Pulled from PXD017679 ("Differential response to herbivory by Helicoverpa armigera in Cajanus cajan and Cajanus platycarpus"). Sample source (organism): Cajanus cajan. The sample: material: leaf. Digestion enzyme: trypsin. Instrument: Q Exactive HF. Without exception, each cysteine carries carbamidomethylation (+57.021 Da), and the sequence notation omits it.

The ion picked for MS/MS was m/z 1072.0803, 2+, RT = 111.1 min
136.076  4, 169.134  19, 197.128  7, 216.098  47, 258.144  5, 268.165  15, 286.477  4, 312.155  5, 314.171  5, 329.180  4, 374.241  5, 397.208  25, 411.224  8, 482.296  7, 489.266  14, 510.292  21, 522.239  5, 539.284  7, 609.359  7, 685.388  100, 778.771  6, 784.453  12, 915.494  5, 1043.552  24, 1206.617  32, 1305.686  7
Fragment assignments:
m/z 374.241: y3
m/z 489.266: y4
m/z 685.388: y6
m/z 784.453: y7
m/z 915.494: y8
m/z 1043.552: y10
m/z 1206.617: y11
m/z 1305.686: y12
m/z 216.098: b2
m/z 329.180: b3
m/z 258.144: y2-NH3
m/z 312.155: b3-NH3
m/z 169.134: internal PV-CO
m/z 197.128: internal PV
m/z 268.165: internal PVA
m/z 314.171: internal AEL
m/z 397.208: internal PVAE
m/z 411.224: internal VPVD
m/z 510.292: internal PVAEL
m/z 539.284: internal PVDVQ
m/z 609.359: internal PVAELV
m/z 136.076: immonium Y
Ranking: {"TNIPVAELVYGAMVPVDVQK": "firm"}
Mass error: +3.1 ppm
Backbone bonds with an ion: 10 of 19
From protein: 97 kDa heat shock protein (KK1_000392, A0A151SHH7)
Protein positions: 582-601
Species: Cajanus cajan
Order taken from the database: T1-N2, P4-L8, G11-A12, P15-V16, V18-K20